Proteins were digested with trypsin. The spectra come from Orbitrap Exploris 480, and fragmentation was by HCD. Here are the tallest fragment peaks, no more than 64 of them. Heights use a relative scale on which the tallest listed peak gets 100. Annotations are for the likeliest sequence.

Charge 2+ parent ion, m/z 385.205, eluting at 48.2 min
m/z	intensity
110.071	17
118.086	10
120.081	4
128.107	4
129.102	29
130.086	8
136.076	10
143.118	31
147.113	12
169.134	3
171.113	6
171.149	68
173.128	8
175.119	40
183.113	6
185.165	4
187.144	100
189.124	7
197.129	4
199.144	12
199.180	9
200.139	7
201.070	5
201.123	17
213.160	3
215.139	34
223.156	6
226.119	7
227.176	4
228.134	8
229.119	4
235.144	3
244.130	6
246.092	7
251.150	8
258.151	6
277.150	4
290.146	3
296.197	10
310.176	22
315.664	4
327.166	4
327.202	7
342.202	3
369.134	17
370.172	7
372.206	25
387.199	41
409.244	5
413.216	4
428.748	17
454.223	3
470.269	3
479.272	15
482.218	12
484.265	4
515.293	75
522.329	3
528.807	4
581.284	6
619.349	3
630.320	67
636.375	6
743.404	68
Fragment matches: -
Assignment: not identified
Precursor neutral mass: 768.395 Da